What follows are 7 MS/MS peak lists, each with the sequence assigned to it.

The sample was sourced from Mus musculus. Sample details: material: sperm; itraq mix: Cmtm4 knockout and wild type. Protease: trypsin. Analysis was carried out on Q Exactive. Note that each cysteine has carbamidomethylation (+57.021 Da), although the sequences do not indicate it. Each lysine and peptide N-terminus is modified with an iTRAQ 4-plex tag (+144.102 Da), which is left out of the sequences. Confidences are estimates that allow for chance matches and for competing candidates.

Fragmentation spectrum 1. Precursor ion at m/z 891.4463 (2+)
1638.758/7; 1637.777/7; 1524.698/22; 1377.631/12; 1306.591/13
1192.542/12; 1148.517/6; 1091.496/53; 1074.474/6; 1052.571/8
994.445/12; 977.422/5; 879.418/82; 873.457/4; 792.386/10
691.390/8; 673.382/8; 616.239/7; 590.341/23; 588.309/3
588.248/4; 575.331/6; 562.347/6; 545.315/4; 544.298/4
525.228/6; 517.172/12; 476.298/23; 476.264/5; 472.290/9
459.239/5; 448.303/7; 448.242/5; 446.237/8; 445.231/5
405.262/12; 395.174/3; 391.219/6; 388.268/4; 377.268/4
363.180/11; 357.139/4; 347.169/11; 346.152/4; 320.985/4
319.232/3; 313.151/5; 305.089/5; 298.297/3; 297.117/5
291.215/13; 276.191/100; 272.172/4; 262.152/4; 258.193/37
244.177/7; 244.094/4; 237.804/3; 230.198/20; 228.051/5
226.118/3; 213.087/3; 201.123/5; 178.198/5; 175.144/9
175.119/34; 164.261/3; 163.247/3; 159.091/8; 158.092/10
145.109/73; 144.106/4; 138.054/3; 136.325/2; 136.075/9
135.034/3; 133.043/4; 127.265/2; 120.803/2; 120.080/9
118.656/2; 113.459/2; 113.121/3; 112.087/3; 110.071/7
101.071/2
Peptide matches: {"IFANTPDSGCVLGMR": "99%"}
What each peak is: 112.087 -> immonium R-NH3, 120.080 -> immonium F, 133.043 -> immonium C(cam), 145.109 -> intact tag, 158.092 -> y1-NH3, 175.119 -> y1, 213.087 -> int PD, 230.198 -> a1, 258.193 -> b1, 305.089 -> int SGC, 313.151 -> int NTP, 346.152 -> y3-NH3, 357.139 -> int PDSG, 363.180 -> y3, 377.268 -> a2, 405.262 -> b2, 448.303 -> a3, 459.239 -> y4-NH3, 476.264 -> y4, 476.298 -> b3, 517.172 -> int PDSGC, 562.347 -> a4, 575.331 -> y5, 590.341 -> b4, 616.239 -> int PDSGCV, 673.382 -> b5-H2O, 691.390 -> b5, 792.386 -> y7, 879.418 -> y8, 977.422 -> y9-NH3, 994.445 -> y9, 1074.474 -> y10-NH3, 1091.496 -> y10, 1192.542 -> y11, 1306.591 -> y12, 1377.631 -> y13, 1524.698 -> y14

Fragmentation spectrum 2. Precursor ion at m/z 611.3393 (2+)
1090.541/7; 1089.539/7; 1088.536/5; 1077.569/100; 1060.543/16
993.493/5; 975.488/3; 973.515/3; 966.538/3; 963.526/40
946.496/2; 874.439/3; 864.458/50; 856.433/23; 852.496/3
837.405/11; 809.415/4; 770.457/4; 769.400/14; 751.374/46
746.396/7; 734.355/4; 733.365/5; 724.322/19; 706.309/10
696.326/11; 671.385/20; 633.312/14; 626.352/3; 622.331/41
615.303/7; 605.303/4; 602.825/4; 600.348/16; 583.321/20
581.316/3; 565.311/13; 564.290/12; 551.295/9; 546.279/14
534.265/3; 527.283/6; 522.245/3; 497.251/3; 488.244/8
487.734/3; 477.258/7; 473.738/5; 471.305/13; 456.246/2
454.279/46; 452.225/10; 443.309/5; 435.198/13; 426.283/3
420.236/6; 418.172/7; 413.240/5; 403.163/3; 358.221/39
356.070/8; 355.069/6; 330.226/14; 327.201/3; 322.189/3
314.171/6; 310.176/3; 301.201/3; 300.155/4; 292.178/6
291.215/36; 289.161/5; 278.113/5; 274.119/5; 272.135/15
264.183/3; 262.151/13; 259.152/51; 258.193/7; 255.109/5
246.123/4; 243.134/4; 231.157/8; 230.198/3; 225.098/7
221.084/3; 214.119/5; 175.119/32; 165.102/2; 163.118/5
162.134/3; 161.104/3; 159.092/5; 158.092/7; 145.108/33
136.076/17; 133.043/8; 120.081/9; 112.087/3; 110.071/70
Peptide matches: {"NVIEAVYNR": "99%"}
What each peak is: 112.087 -> immonium R-NH3, 136.076 -> immonium Y, 145.108 -> intact tag, 158.092 -> y1-NH3, 175.119 -> y1, 231.157 -> a1, 243.134 -> int IE, 259.152 -> b1, 272.135 -> y2-NH3, 278.113 -> int YN, 289.161 -> y2, 300.155 -> int EAV, 314.171 -> int IEA, 330.226 -> a2, 358.221 -> b2, 413.240 -> int VIEA, 435.198 -> y3-NH3, 443.309 -> a3, 452.225 -> y3, 454.279 -> b3-NH3, 471.305 -> b3, 534.265 -> y4-NH3, 551.295 -> y4, 583.321 -> b4-NH3, 600.348 -> b4, 602.825 -> precursor-NH3²⁺, 605.303 -> y5-NH3, 622.331 -> y5, 671.385 -> b5, 733.365 -> y6-H2O, 751.374 -> y6, 770.457 -> b6, 864.458 -> y7, 946.496 -> y8-NH3, 963.526 -> y8

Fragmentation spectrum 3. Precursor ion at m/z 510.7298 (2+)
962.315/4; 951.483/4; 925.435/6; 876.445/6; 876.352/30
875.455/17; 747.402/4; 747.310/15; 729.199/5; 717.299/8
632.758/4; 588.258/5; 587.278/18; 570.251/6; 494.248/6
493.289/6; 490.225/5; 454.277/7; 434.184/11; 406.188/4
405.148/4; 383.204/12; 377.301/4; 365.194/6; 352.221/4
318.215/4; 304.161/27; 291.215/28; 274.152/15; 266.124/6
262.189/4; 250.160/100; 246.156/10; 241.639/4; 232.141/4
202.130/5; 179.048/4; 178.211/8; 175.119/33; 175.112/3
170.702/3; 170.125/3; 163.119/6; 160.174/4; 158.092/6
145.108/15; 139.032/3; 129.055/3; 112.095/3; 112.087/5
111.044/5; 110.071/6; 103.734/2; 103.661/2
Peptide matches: {"ECPGEER": "99%"}
What each peak is: 112.087 -> immonium R-NH3, 145.108 -> intact tag, 158.092 -> y1-NH3, 175.119 -> y1, 246.156 -> a1, 274.152 -> b1, 304.161 -> y2, 406.188 -> a2, 434.184 -> b2, 490.225 -> y4, 570.251 -> b4-H2O, 587.278 -> y5, 588.258 -> b4, 717.299 -> b5, 747.310 -> y6

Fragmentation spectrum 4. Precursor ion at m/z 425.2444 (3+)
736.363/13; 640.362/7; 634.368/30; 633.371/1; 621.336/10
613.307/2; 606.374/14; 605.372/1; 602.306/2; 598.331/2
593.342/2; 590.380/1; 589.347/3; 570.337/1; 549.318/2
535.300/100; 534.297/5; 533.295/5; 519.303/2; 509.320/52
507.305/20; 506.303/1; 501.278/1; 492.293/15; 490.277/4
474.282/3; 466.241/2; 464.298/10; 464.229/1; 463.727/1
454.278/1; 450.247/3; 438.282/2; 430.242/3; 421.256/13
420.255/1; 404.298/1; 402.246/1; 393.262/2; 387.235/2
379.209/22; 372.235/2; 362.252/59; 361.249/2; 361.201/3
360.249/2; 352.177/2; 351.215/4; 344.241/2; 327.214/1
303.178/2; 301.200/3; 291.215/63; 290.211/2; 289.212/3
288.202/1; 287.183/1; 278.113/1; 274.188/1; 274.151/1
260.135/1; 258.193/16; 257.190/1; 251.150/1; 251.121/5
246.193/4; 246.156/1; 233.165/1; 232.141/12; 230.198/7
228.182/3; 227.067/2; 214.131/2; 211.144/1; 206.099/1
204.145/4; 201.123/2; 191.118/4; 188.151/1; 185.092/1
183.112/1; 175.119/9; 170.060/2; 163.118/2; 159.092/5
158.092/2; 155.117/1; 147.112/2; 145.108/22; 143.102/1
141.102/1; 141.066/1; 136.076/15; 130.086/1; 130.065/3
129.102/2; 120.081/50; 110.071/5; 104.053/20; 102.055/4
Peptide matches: {"LYNVMFAK": "99%"}
What each peak is: 104.053 -> immonium M, 120.081 -> immonium F, 136.076 -> immonium Y, 145.108 -> intact tag, 230.198 -> a1, 258.193 -> b1, 274.188 -> y1-NH3, 278.113 -> int YN, 291.215 -> y1, 344.241 -> y2-H2O, 362.252 -> y2, 393.262 -> a2, 421.256 -> b2, 492.293 -> y3-NH3, 507.305 -> a3, 509.320 -> y3, 535.300 -> b3, 606.374 -> a4, 634.368 -> b4, 640.362 -> y4

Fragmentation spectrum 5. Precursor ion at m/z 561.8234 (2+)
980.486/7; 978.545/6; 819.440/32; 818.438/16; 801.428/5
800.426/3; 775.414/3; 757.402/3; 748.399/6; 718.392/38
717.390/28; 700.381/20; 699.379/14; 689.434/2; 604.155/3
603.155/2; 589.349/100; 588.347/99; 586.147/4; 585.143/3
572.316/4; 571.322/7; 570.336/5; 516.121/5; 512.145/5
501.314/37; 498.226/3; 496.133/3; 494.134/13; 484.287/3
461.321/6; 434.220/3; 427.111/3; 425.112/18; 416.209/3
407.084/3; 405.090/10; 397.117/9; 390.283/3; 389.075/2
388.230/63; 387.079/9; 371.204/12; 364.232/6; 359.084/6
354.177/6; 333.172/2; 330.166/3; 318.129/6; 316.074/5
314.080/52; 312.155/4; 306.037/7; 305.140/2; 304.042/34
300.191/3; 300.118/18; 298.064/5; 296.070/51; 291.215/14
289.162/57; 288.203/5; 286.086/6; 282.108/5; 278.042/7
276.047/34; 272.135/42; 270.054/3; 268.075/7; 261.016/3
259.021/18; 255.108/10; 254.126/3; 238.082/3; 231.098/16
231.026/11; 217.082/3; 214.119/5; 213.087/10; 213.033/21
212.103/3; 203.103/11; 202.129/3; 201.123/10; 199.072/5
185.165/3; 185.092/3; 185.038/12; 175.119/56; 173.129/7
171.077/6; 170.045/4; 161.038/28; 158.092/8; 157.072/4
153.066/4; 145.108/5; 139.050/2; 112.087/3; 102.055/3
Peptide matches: {"GMTVEGLK": "90%"}
What each peak is: 102.055 -> immonium E, 145.108 -> intact tag, 202.129 -> b1, 291.215 -> y1, 333.172 -> b2, 416.209 -> b3-H2O, 434.220 -> b3, 461.321 -> y3, 689.434 -> y5

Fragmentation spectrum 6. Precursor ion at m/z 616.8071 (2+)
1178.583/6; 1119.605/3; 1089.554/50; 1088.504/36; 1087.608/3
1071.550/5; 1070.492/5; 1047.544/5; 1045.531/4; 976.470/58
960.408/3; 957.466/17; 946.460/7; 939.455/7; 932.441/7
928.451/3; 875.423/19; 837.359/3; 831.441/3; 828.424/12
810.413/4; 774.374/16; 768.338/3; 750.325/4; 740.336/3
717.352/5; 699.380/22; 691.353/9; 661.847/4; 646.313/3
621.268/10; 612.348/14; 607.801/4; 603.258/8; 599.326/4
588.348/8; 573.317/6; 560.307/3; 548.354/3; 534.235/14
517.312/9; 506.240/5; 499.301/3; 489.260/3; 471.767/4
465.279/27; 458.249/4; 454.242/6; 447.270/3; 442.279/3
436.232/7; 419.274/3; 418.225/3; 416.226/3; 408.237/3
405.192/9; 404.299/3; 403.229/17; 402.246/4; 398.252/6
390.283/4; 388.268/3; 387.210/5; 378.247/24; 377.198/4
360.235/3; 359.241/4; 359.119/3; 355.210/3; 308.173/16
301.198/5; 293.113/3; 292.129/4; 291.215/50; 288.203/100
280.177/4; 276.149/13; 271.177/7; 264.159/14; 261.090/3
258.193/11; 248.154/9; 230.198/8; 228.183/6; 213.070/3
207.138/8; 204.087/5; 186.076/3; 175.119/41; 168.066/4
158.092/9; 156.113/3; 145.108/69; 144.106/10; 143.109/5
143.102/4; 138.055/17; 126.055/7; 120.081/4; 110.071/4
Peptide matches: {"MEESFSSK": "99%"}
What each peak is: 120.081 -> immonium F, 145.108 -> intact tag, 248.154 -> a1, 276.149 -> b1, 291.215 -> y1, 360.235 -> y2-H2O, 377.198 -> a2, 378.247 -> y2, 405.192 -> b2, 447.270 -> y3-H2O, 465.279 -> y3, 506.240 -> a3, 534.235 -> b3, 603.258 -> b4-H2O, 607.801 -> precursor-H2O²⁺, 612.348 -> y4, 621.268 -> b4, 699.380 -> y5, 740.336 -> a5, 750.325 -> b5-H2O, 768.338 -> b5, 810.413 -> y6-H2O, 828.424 -> y6, 837.359 -> b6-H2O, 939.455 -> y7-H2O, 957.466 -> y7

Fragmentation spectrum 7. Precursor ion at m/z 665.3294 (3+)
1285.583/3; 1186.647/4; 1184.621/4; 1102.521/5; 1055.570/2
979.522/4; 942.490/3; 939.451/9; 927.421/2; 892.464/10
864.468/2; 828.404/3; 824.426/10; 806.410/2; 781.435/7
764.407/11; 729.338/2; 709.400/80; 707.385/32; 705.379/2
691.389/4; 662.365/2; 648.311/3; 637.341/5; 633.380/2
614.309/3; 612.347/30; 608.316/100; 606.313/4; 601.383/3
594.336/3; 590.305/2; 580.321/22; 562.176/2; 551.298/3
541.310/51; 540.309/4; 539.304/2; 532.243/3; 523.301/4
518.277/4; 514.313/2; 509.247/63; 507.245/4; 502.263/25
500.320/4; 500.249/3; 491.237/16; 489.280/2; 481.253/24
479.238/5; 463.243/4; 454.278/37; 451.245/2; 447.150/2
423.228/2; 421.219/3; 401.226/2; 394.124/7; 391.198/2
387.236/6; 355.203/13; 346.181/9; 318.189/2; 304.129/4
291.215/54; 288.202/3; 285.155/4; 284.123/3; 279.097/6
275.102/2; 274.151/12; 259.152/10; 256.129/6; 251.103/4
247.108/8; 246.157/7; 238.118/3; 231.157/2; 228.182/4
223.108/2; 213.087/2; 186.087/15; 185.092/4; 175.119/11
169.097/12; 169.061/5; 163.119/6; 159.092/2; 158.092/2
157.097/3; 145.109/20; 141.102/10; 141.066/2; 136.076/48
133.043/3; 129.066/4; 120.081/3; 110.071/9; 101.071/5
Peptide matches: {"NSYVVGQYDDPASYK": "99%"}
What each peak is: 101.071 -> immonium Q, 136.076 -> immonium Y, 141.102 -> int PA-CO, 145.109 -> intact tag, 157.097 -> int VG, 158.092 -> int GQ-CO, 169.097 -> int PA, 185.092 -> int DP-CO, 186.087 -> int GQ, 213.087 -> int DP, 223.108 -> int SY-CO, 231.157 -> a1, 238.118 -> int PAS-H2O, 251.103 -> int SY, 256.129 -> int PAS, 259.152 -> b1, 279.097 -> int YD, 284.123 -> int DPA, 285.155 -> int VGQ, 291.215 -> y1, 318.189 -> a2, 346.181 -> b2, 355.203 -> y5²⁺, 394.124 -> int YDD, 454.278 -> y2, 481.253 -> a3, 491.237 -> b3-H2O, 509.247 -> b3, 523.301 -> y3-H2O, 541.310 -> y3, 580.321 -> a4, 590.305 -> b4-H2O, 594.336 -> y4-H2O, 608.316 -> b4, 612.347 -> y4, 691.389 -> y5-H2O, 707.385 -> b5, 709.400 -> y5, 764.407 -> b6, 806.410 -> y6-H2O, 824.426 -> y6, 864.468 -> a7, 892.464 -> b7, 939.451 -> y7, 1102.521 -> y8, 1285.583 -> b10